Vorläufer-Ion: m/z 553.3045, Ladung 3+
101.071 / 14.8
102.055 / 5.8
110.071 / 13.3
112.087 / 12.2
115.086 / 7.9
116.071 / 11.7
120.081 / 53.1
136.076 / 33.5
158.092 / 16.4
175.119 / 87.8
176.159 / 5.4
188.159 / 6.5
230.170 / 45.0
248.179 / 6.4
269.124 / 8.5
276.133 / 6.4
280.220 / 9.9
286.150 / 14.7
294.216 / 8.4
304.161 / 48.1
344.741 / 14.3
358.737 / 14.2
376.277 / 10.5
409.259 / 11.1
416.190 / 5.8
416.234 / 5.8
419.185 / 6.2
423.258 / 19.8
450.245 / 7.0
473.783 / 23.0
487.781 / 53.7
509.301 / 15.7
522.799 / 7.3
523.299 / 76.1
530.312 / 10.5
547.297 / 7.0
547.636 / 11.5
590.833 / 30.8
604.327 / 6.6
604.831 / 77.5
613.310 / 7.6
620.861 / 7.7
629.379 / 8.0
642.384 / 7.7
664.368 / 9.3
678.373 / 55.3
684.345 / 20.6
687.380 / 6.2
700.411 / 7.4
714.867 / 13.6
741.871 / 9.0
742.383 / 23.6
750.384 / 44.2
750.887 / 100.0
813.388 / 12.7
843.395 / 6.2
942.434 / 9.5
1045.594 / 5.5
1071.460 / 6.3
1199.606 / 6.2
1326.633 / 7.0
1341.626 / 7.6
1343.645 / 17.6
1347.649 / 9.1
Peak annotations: y1 (175.119), y3 (450.245), y4 (613.310), y5 (684.345), y6 (813.388), y7 (942.434), y8 (1071.460), b1++ (294.216), b2++ (358.737), b3++ (423.258), b4++ (487.781), b5 (1045.594), b5++ (523.299), b6++ (604.831), b7++ (678.373), b8++ (742.383), y1-NH3 (158.092), y2-NH3 (286.150), p-H2O+++ (547.297), p-NH3+++ (547.636), internal FQ (276.133), Imm-Q (101.071), Imm-E (102.055), Imm-R-NH3 (112.087), Imm-F (120.081), Imm-Y (136.076), whole tag (230.170)
First choice: (tmt)-K(tmt)EEEAYFQR - 99%
Modifications: a TMT 6/10/11-plex tag on the N-terminus and a TMT 6/10/11-plex tag on K1; Precursor error: +2.4 ppm; Backbone bonds with an ion: 8 of 8; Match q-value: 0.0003; Protein's organism: Gallus gallus

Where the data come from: Species: Gallus gallus. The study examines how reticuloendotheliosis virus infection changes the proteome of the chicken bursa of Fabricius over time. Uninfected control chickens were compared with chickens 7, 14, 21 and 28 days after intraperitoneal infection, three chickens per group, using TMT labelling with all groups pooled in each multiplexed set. Recorded for this sample: strain: specific-pathogen-free chicken; material: bursa of Fabricius; fraction: 5. Enzymatic digestion was performed using trypsin. Instrument: Q Exactive Plus, HCD.